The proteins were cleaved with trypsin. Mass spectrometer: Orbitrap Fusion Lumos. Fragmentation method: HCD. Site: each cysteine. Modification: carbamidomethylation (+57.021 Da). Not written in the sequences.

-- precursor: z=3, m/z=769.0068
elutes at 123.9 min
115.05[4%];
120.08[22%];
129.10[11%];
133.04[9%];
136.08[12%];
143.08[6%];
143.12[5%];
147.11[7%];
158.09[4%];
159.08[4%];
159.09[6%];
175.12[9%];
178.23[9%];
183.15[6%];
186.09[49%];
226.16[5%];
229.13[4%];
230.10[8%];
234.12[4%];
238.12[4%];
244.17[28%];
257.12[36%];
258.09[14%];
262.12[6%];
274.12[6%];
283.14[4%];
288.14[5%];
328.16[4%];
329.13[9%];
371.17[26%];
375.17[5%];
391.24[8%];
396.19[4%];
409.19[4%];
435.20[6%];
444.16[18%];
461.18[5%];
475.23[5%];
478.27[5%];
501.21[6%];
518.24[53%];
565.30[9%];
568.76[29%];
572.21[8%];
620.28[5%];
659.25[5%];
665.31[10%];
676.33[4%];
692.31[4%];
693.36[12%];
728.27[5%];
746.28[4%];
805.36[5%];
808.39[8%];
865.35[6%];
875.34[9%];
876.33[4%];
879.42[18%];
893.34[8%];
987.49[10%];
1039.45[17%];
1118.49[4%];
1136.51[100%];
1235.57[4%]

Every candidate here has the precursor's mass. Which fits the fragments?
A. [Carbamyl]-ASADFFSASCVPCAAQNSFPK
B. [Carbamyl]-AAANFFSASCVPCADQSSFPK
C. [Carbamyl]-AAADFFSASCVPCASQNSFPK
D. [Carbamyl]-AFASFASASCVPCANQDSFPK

B fits best. b and y ions with a match: 5 for A, 18 for B, 7 for C and 6 for D.

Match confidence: fairly high
Peak labels: 115.05: b1, 120.08: imm(F), 129.10: y1-H2O, 133.04: imm(C(cam)), 143.08: internal AA, 147.11: y1, 158.09: a2, 159.08: internal SA, 186.09: b2, 226.16: y2-H2O, 229.13: a3, 230.10: internal PC-CO, 234.12: internal NF-CO, 244.17: y2, 257.12: b3, 258.09: internal PC, 262.12: internal NF, 329.13: internal PCA, 371.17: b4, 391.24: y3, 396.19: y7-NH3 2+, 409.19: internal NFF, 444.16: internal PCAD, 478.27: y4, 501.21: b5-NH3, 518.24: b5, 565.30: y5, 568.76: y10 2+, 572.21: internal PCADQ, 659.25: internal PCADQS, 665.31: b6, 676.33: y6-NH3, 693.36: y6, 805.36: b8-H2O, 808.39: y7, 879.42: y8, 1039.45: y9, 1118.49: y10-H2O, 1136.51: y10, 1235.57: y11